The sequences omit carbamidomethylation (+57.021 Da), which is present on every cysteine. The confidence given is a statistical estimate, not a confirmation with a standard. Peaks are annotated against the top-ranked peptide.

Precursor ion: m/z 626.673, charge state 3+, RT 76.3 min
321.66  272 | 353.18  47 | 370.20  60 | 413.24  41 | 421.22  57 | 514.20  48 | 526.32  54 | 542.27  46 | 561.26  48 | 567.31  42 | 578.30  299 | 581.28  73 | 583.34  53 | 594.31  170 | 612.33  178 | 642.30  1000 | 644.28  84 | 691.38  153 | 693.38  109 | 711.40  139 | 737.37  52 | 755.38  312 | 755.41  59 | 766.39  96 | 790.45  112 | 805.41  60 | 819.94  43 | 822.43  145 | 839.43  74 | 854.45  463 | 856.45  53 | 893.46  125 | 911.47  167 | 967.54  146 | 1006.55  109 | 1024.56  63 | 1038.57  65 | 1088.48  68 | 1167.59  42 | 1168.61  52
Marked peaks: y5^2 (321.66) | b3-NH3 (353.18) | b3 (370.20) | int. LVEA (413.24) | y5-CH4SO (578.30) | b5 (612.33) | y5 (642.30) | y6-CH4SO (691.38) | b6-H2O (693.38) | b6 (711.40) | y6 (755.38) | y7-CH4SO (790.45) | b7-H2O (822.43) | y7 (854.45) | b8-H2O (893.46) | b8 (911.47) | y8 (967.54) | b9-H2O (1006.55) | b9 (1024.56) | y9 (1038.57) | y10 (1167.59)
Call: QIQELVEAIVLPM(+15.99)NHK
Certainty: 99%
Mods: oxidation on M13 | Chemical formula: C83H140N22O25S | Calculated monoisotopic mass: 1877.0081 Da | Bond coverage: 8 of 15 | Source protein: 26S proteasome regulatory subunit 6A (PSMC3, A0AAA9S9R4) | Position in protein: 203-218 | Precursor neutral mass: 1876.997 Da

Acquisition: Material from Bos taurus was analysed. Recorded for this sample: strain: Holstein (donor dams); material: pooled embryos; setting: developed in vivo; time: blastocyst. The enzyme used for digestion was trypsin. Spectrometer: timsTOF Pro.